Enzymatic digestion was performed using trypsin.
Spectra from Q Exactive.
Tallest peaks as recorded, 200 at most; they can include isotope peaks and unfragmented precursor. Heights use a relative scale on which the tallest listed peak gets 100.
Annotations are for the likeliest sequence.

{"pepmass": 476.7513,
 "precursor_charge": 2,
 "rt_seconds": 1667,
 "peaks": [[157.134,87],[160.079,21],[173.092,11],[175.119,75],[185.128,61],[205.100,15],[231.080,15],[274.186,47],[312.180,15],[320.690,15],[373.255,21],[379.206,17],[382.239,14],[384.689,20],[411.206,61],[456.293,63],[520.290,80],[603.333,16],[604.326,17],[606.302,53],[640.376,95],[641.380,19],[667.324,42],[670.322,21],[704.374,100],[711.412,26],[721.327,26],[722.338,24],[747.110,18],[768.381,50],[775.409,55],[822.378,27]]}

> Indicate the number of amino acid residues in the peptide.
8 amino acid residues.

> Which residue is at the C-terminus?
R (arginine).

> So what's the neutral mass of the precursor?
Multiplying (m/z − 1.00728) by 2 gives a neutral mass of 951.488 Da.

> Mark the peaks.
175.119 y1, 274.186 y2, 373.255 y3, 520.290 y4, 667.324 y5, 768.381 y6, 384.689 y6²⁺, 185.128 b2, 456.293 y4-CH4SO, 704.374 y6-CH4SO, 775.409 y7-CH4SO, 822.378 y7-NH3, 411.206 y7-H2O²⁺, 157.134 a2, 173.092 int AT

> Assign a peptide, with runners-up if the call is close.
1. LATM[+15.9949]M[+15.9949]VVR | very high, 99%